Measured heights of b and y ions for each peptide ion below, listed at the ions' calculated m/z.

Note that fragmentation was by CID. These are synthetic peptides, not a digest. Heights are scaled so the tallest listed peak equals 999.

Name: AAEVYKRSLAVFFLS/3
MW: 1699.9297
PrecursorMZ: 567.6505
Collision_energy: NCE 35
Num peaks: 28
219.134 20 y2
272.124 9 b3
366.202 5 y3
371.193 10 b4
409.730 4 b7^2
453.246 3 b8^2
509.788 10 b9^2
513.271 10 y4
520.300 3 y9^2
534.256 10 b5
545.306 6 b10^2
584.348 1 y10^2
594.840 40 b11^2
612.339 3 y5
662.351 2 b6
668.375 103 b12^2
683.376 2 y6
715.414 3 y12^2
741.909 841 b13^2
779.935 5 y13^2
796.460 1 y7
798.451 999 b14^2
815.454 1 y14^2
818.452 2 b7
883.492 1 y8
905.484 1 b8
1018.568 1 b9
1167.688 1 y10

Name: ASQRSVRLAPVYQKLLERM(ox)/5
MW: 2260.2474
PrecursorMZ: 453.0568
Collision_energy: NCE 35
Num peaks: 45
159.076 2 b2
166.053 21 y1
222.122 1 b4^2
226.102 2 y3^2
269.158 1 y6^3
282.644 2 y4^2
287.135 1 b3
300.179 2 b8^3
311.844 6 y7^3
315.172 1 b6^2
322.154 7 y2
323.858 185 b9^3
339.186 7 y5^2
356.209 268 b10^3
366.199 204 y8^3
389.232 18 b11^3
393.222 6 b7^2
399.222 4 y9^3
403.234 26 y6^2
431.573 21 y10^3
443.586 6 b12^3
467.263 152 y7^2
485.283 999 b9^2
530.268 3 b5
533.809 39 b10^2
548.795 760 y8^2
564.281 11 y4
566.665 54 b15^3
583.344 273 b11^2
598.329 50 y9^2
604.360 9 b16^3
607.013 8 y15^3
629.337 2 b6
646.855 5 y10^2
647.374 5 b17^3
659.047 2 y16^3
664.875 17 b12^2
677.365 10 y5
682.374 1 y11^2
699.408 1 b18^3
701.733 1 y17^3
728.905 9 b13^2
805.460 3 y6
898.522 1 b8
1048.608 1 b18^2

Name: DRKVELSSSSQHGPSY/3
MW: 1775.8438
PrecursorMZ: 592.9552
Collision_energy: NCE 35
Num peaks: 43
182.081 113 y1
250.153 24 b4^2
269.113 120 y2
272.135 53 b2
314.674 60 b5^2
366.166 189 y3
371.216 218 b6^2
388.172 41 y7^2
400.230 63 b3
414.732 187 b7^2
423.187 273 y4
431.688 87 y8^2
458.248 216 b8^2
475.204 118 y9^2
499.299 196 b4
501.764 232 b9^2
518.720 111 y10^2
560.246 552 y5
575.262 749 y11^2
609.310 117 b11^2
628.341 244 b5
639.784 76 y12^2
677.839 999 b12^2
688.305 157 y6
689.318 112 y13^2
706.350 516 b13^2
741.425 254 b6
753.365 61 y14^2
754.876 193 b14^2
775.337 408 y7
798.392 450 b15^2
828.457 102 b7
831.416 53 y15^2
862.369 431 y8
915.489 56 b8
949.401 366 y9
1002.521 34 b9
1036.433 207 y10
1089.553 3 b10
1149.517 22 y11
1217.612 9 b11
1278.560 3 y12
1354.671 1 b12

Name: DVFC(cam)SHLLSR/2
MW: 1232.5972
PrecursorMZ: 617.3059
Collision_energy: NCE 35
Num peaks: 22
175.119 4 y1
215.103 34 b2
262.151 71 y2
313.193 9 y5^2
362.171 38 b3
375.235 120 y3
430.192 2 b7^2
436.724 90 y7^2
488.319 119 y4
510.258 999 y8^2
522.202 12 b4
530.250 3 b9^2
559.792 177 y9^2
609.234 36 b5
625.378 90 y5
712.410 221 y6
746.293 60 b6
859.377 98 b7
872.441 208 y7
972.461 81 b8
1019.509 107 y8
1059.493 18 b9

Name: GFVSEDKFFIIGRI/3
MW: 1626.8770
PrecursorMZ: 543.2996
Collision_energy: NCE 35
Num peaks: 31
173.116 16 y3^2
205.097 85 b2
286.200 141 y5^2
288.203 38 y2
304.166 104 b3
345.224 929 y3
359.734 93 y6^2
382.185 41 b7^2
391.198 45 b4
433.268 33 y7^2
455.719 128 b8^2
458.309 999 y4
497.316 75 y8^2
520.240 234 b5
529.253 586 b9^2
554.829 111 y9^2
571.393 597 y5
585.795 904 b10^2
619.351 142 y10^2
635.267 34 b6
642.337 942 b11^2
662.867 753 y11^2
670.848 19 b12^2
712.401 579 y12^2
718.461 82 y6
748.898 189 b13^2
763.362 59 b7
865.529 10 y7
910.430 109 b8
1057.499 187 b9
1170.583 135 b10

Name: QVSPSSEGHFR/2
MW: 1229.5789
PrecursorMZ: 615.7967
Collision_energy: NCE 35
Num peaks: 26
175.119 29 y1
228.134 185 b2
315.166 155 b3
322.187 160 y2
323.159 37 y5^2
366.675 11 y6^2
410.191 42 y7^2
412.219 38 b4
455.207 39 b9^2
458.717 385 y8^2
459.246 119 y3
499.251 88 b5
502.233 747 y9^2
516.268 380 y4
551.767 231 y10^2
586.283 71 b6
645.310 98 y5
715.326 49 b7
732.342 76 y6
772.347 10 b8
819.374 50 y7
909.406 55 b9
916.427 756 y8
1003.459 999 y9
1056.474 57 b10
1102.528 150 y10

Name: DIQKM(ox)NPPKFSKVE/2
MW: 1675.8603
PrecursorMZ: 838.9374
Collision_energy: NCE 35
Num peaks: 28
247.129 3 y2
357.177 49 b3
375.224 27 y3
422.205 6 b7^2
462.256 116 y4
485.272 39 b4
596.805 11 y10^2
608.313 27 b10^2
609.324 106 y5
632.307 50 b5
651.829 71 b11^2
660.853 80 y11^2
715.877 574 b12^2
724.882 204 y12^2
737.419 41 y6
746.350 225 b6
765.411 999 b13^2
781.424 378 y13^2
843.403 13 b7
931.525 498 y8
940.456 2 b8
1045.568 183 y9
1068.551 108 b9
1192.603 161 y10
1215.619 53 b10
1302.651 48 b11
1320.698 57 y11
1448.757 2 y12

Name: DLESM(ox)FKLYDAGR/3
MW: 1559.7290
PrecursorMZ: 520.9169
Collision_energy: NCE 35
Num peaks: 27
175.119 8 y1
209.606 2 y4^2
229.118 109 b2
232.140 7 y2
291.138 41 y5^2
303.178 37 y3
347.680 19 y6^2
358.161 41 b3
411.727 19 y7^2
418.204 101 y4
434.199 50 b7^2
445.193 37 b4
485.261 85 y8^2
490.742 53 b8^2
558.779 34 y9^2
572.273 54 b9^2
581.268 70 y5
592.228 9 b5
602.295 310 y10^2
629.787 14 b10^2
665.305 17 b11^2
666.816 999 y11^2
694.352 56 y6
723.358 6 y12^2
739.297 15 b6
867.392 27 b7
980.476 26 b8

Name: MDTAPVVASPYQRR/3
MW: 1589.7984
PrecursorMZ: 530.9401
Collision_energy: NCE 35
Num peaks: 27
175.119 3 y1
230.143 3 y3^2
247.075 148 b2
311.675 3 y4^2
331.220 5 y2
348.122 35 b3
360.201 4 y5^2
403.717 4 y6^2
419.159 45 b4
439.236 7 y7^2
459.279 2 y3
488.770 15 y8^2
516.212 8 b5
538.304 14 y9^2
586.830 999 y10^2
615.281 5 b6
622.342 108 y4
622.349 108 y11^2
672.873 641 y12^2
708.851 6 b13^2
719.395 1 y5
730.386 482 y13^2
785.386 1 b8
806.427 2 y6
872.418 1 b9
877.464 3 y7
976.532 1 y8